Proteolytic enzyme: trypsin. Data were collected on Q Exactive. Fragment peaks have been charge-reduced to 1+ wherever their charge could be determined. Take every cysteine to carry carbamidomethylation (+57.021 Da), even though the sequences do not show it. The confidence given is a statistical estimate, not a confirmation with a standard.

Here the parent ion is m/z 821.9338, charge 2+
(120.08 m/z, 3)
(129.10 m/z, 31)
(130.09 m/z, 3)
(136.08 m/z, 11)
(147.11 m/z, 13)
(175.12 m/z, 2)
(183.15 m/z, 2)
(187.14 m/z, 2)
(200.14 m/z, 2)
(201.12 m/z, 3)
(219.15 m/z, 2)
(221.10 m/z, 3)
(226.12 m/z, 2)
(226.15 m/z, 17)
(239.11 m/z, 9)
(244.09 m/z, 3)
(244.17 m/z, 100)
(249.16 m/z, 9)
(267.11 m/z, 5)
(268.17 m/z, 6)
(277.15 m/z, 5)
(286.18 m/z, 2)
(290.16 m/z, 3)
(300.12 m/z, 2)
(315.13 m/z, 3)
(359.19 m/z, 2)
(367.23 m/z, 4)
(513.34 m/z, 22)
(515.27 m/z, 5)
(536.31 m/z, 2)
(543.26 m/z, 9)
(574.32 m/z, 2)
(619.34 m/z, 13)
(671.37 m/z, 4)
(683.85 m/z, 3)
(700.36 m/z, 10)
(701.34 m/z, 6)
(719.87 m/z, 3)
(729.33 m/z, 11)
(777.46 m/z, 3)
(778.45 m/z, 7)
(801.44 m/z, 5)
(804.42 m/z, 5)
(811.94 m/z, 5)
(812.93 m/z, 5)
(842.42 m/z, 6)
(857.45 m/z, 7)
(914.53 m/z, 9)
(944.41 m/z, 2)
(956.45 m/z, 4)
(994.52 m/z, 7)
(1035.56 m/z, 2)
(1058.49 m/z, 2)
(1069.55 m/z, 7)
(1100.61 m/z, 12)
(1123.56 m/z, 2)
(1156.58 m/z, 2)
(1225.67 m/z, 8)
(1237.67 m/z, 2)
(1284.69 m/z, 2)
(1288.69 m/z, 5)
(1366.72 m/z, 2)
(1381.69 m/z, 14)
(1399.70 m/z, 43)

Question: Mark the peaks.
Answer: y1 (147.11); y2 (244.17); y3 (359.19); y5 (574.32); y7 (801.44); y8 (914.53); y9 (1100.61); y10 (1237.67); y10^2 (619.34); y11 (1366.72); y11^2 (683.85); b2 (277.15); b4 (543.26); b5 (729.33); b6 (842.42); b7 (956.45); b8 (1069.55); b9 (1156.58); b10 (1284.69); b11 (1399.70); b11^2 (700.36); y1-H2O (129.10); y1-NH3 (130.09); y2-H2O (226.15); b11-H2O (1381.69); a2 (249.16); a5 (701.34); p-H2O^2 (812.93); internal LS (201.12); internal EH-CO (239.11); internal EH (267.11); Imm-Y (136.08)

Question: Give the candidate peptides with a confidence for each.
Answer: YLEHWLNLSKDPK (99%)

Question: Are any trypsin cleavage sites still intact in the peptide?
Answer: Yes, 1: after K10.

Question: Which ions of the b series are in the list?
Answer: b2, b4, b5, b6, b7, b8, b9, b10 and b11.

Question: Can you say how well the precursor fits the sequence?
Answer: Calculated m/z: 821.9330; error: +0.9 ppm.

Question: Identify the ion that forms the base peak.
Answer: m/z 244.17 represents y2, namely the last 2 residues (PK), charge 1+.